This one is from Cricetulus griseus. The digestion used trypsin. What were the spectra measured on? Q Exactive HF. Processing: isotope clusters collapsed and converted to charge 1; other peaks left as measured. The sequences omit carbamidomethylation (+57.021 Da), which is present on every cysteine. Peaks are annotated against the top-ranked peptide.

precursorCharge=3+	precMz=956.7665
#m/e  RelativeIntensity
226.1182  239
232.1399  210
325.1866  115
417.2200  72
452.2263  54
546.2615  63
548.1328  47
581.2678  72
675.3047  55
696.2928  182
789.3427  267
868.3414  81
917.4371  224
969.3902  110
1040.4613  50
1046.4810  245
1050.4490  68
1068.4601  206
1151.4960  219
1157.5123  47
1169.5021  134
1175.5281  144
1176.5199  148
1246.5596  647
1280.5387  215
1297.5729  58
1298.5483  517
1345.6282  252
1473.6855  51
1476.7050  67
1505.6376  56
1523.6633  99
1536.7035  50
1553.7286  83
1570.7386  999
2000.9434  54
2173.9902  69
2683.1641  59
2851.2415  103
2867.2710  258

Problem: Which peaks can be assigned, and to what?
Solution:
232.1399	y2 +GR
417.2200	y4 +AN
546.2615	y5 +E
675.3047	y6 +E
789.3427	y7 +N
917.4371	y8 +K
1046.4810	y9 +E
1175.5281	y10 +E
1246.5596	y11 +A
1345.6282	y12 +V
1473.6855	y13 +Q
1570.7386	y14 +P
2000.9434	y18
2683.1641	y24
452.2263	b4
581.2678	b5 +E
696.2928	b6 +N(deam)
868.3414	b8 +GD
969.3902	b9 +T
1068.4601	b10 +V
1169.5021	b11 +T
1298.5483	b12 +E
1523.6633	b14 +PQ
1040.4613	b19^2+
1157.5123	y10-H2O
1553.7286	y14-NH3
1050.4490	b10-H2O
1151.4960	b11-H2O
1280.5387	b12-H2O
1505.6376	b14-H2O
226.1182	int(PQ)
325.1866	int(PQV)

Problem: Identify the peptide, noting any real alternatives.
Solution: KGHEEN(deam)GDTVTEPQVAEEKNEEANGR
Confidence: almost certain, 98%

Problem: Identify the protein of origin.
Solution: ATP-binding cassette sub-family F member 2 (A0A8C2LNA2), residues 25 to 50 (shared; other genes: 2).

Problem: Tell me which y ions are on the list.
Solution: y2, y4, y5, y6, y7, y8, y9, y10, y11, y12, y13, y14, y18 and y24.

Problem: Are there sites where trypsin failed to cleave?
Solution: The missed-cleavage count is 2, with no cut after K1 and K19.